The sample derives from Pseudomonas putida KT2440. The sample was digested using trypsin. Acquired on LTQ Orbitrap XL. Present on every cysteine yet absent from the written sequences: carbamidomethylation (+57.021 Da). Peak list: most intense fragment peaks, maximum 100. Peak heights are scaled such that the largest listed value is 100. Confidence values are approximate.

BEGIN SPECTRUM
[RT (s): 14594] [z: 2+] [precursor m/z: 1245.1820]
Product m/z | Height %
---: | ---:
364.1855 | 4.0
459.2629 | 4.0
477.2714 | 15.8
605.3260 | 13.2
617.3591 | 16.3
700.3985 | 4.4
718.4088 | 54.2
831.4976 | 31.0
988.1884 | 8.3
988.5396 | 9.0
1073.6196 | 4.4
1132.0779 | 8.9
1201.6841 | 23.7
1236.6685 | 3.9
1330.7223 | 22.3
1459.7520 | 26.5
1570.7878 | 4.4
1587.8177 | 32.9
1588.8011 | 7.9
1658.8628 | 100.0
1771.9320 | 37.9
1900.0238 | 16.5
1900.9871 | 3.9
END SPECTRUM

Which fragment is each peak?
617.3591 [y_6] | 1073.6196 [y_10] | 1201.6841 [y_12 +GA] | 1330.7223 [y_13 +E] | 1459.7520 [y_14 +E] | 1587.8177 [y_15 +Q] | 1900.0238 [y_18 +QIA] | 1132.0779 [y_21(2+) +SYL] | 477.2714 [b_4] | 718.4088 [b_6 +LQ] | 831.4976 [b_7 +I] | 1658.8628 [b_15] | 1771.9320 [b_16 +L] | 1570.7878 [y_15-NH3] | 459.2629 [b_4-H2O] | 700.3985 [b_6-H2O] | 1236.6685 [precursor-NH3(2+)] | 364.1855 [int. LSY]

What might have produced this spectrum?
ILSYLQIAQEEGAELLTGGKVEK
Match probability: 0.99

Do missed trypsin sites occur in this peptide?
n = 1; after K20.

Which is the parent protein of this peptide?
Aldehyde dehydrogenase (aldB-I, Q88QE9), residues 352 to 374.

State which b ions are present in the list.
b4, b6, b7, b15 and b16.